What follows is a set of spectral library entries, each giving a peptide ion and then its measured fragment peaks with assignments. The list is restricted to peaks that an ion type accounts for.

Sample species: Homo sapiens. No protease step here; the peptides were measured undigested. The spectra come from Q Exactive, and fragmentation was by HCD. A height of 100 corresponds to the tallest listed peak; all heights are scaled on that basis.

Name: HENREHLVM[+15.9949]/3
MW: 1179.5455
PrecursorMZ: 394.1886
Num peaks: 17
84.0449 11 Imm-E-H2O
86.0970 80 Imm-L/I
102.0555 8 Imm-E
110.0716 41 Imm-H
166.0533 83 y1
201.1231 12 y2-CH4SO
239.1124 4 a2
265.1214 13 y2
267.1083 7 b2
325.1394 4 b5-NH3^2+
372.8562 65 p-CH4SO^3+
388.1818 35 p-H2O^3+
402.1807 100 b6^2+
458.7232 67 b7^2+
508.2583 15 b8^2+
666.2939 7 b5
803.3553 17 b6
Certainty: 99%

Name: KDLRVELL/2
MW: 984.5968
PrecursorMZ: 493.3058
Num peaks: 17
72.0815 43 Imm-V
84.0450 4 Imm-E-H2O
84.0814 27 Imm-K-NH3
86.0970 100 Imm-L/I
102.0553 7 Imm-E
132.1020 23 y1
245.1861 4 y2
362.7032 5 b6-NH3^2+
371.2161 4 b6^2+
419.2473 4 b7-NH3^2+
427.7586 11 b7^2+
484.7926 12 p-NH3^2+
724.3991 5 b6-NH3
741.4240 7 b6
742.4879 7 y6
837.4849 3 b7-NH3
857.5088 16 y7
Certainty: 95%

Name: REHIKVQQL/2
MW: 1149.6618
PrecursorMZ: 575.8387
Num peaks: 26
84.0450 25 Imm-E-H2O
84.0814 100 Imm-K-NH3
86.0970 72 Imm-L/I
101.0713 33 Imm-Q
101.1078 15 Imm-K
102.0552 20 Imm-E
110.0715 25 Imm-H
132.1019 21 y1
242.1498 32 y2-H2O
243.1330 31 y2-NH3
260.1609 34 y2
370.2088 18 y3-H2O
388.2177 35 y3
423.2093 18 b3
437.7532 21 b7-NH3^2+
446.2596 19 b7^2+
501.2847 16 b8-H2O^2+
501.7818 26 b8-NH3^2+
508.2970 19 a4
510.2974 21 b8^2+
536.2946 40 b4
567.3265 84 p-NH3^2+
615.3799 15 y5
664.3878 41 b5
763.4570 39 b6
891.5272 34 b7
Certainty: 99%

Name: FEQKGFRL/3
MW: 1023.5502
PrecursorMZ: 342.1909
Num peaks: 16
84.0450 5 Imm-E-H2O
84.0814 9 Imm-K-NH3
86.0970 46 Imm-L/I
102.0554 5 Imm-E
120.0810 100 Imm-F
132.1019 5 y1
249.1238 7 a2
277.1187 2 b2
288.2047 3 y2
310.6968 3 y5^2+
366.2152 16 y6-NH3^2+
430.2430 32 y7-H2O^2+
435.2736 4 y3
439.2458 5 y7^2+
492.2934 25 y4
620.3874 11 y5
Certainty: 99%

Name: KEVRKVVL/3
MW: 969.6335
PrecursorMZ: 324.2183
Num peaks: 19
72.0815 30 Imm-V
84.0451 4 Imm-E-H2O
84.0814 71 Imm-K-NH3
86.0970 100 Imm-L/I
102.0553 4 Imm-E
112.0872 3 Imm-R-NH3
132.1020 40 y1
231.1702 3 y2
241.1169 3 b2-NH3
312.6953 3 b5-NH3^2+
318.5429 36 p-NH3^3+
361.7369 3 b6-H2O^2+
362.2292 11 b6-NH3^2+
370.7427 3 b6^2+
385.2193 12 int EVR
411.7638 17 b7-NH3^2+
420.2780 6 b7^2+
421.7764 13 y7^2+
723.4485 3 b6-NH3
Certainty: 99%